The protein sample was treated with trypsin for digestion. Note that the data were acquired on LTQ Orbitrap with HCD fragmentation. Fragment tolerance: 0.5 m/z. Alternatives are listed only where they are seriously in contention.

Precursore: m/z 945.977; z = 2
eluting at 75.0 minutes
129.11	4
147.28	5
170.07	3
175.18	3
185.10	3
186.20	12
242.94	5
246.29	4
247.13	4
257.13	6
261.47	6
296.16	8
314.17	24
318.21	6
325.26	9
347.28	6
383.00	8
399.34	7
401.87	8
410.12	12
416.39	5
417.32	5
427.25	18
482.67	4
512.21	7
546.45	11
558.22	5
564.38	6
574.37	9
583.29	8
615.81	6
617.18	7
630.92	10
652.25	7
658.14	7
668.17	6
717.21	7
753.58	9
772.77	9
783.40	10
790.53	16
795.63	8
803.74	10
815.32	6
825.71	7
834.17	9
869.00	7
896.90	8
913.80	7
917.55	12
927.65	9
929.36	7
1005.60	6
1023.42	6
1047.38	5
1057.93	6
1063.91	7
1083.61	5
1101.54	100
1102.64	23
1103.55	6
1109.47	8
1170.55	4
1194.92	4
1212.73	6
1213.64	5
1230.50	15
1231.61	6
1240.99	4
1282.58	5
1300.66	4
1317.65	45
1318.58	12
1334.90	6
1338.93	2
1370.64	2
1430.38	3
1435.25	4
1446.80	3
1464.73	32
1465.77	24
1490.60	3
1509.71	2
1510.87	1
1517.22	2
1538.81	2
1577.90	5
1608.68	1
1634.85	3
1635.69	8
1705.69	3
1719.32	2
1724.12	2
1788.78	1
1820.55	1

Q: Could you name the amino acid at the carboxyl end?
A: Lysine (K).

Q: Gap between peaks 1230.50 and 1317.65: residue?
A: Observed difference: 87.15. Matching residue: serine (S). Residue mass: 87.03.

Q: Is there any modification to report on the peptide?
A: No modification to report.

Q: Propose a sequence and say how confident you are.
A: NAAGLFSEPSESTGPVTVK
Confidence: 0.99
Other candidates: none close

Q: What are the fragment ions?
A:
147.28	y1
246.29	y2
347.28	y3
917.55	y9
1101.54	y11
1230.50	y12
615.81	y12^2+
1317.65	y13
1464.73	y14
1577.90	y15
1634.85	y16
186.20	b2
257.13	b3
314.17	b4
427.25	b5
574.37	b6
790.53	b8
1103.55	b11
129.11	y1-18
583.29	y6-17
1083.61	y11-18
1212.73	y12-18
1300.66	y13-17
1446.80	y14-18
296.16	b4-18
410.12	b5-17
399.34	a5
546.45	a6
1102.64	y11 isotope
1231.61	y12 isotope
1318.58	y13 isotope
1465.77	y14 isotope

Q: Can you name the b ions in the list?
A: b2, b3, b4, b5, b6, b8 and b11.